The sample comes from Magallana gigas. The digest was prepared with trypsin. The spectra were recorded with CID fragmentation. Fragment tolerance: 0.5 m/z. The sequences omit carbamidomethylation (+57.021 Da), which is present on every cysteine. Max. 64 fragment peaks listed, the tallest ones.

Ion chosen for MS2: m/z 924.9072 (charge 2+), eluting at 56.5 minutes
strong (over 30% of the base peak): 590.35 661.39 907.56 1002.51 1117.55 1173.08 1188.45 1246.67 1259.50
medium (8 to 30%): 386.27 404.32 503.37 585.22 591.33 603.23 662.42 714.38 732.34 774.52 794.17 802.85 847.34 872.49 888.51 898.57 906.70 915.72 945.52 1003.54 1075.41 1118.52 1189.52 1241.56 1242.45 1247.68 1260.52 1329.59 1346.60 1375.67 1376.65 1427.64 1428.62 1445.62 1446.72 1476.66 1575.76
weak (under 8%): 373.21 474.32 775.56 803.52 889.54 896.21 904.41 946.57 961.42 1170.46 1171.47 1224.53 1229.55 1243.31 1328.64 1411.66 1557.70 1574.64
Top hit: DEQTEEDGGNLASVEQK, 0.99
Theoretical neutral mass: 1847.8021 Da; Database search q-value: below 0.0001
Ions assigned: {"404.32": "y3+", "503.37": "y4+", "590.35": "y5+", "661.39": "y6+", "774.52": "y7+", "888.51": "y8+", "945.52": "y9+", "1002.51": "y10+", "1117.55": "y11+", "1246.67": "y12+", "1375.67": "y13+", "1476.66": "y14+", "802.85": "y15++", "373.21": "b3+", "474.32": "b4+", "603.23": "b5+", "732.34": "b6+", "847.34": "b7+", "904.41": "b8+", "961.42": "b9+", "1075.41": "b10+", "1188.45": "b11+", "1259.50": "b12+", "1346.60": "b13+", "1445.62": "b14+", "1574.64": "b15+", "386.27": "y3-H2O+", "1229.55": "y12-NH3+", "585.22": "b5-H2O+", "714.38": "b6-H2O+", "1170.46": "b11-H2O+", "1241.56": "b12-H2O+", "1242.45": "b12-NH3+", "1328.64": "b13-H2O+", "1329.59": "b13-NH3+", "1427.64": "b14-H2O+", "1557.70": "b15-NH3+", "591.33": "y5+ isotope", "662.42": "y6+ isotope", "775.56": "y7+ isotope", "889.54": "y8+ isotope", "946.57": "y9+ isotope", "1003.54": "y10+ isotope", "1118.52": "y11+ isotope", "1189.52": "b11+ isotope", "1243.31": "b12-NH3+ isotope", "1247.68": "y12+ isotope", "1260.52": "b12+ isotope", "1376.65": "y13+ isotope", "1446.72": "b14+ isotope"}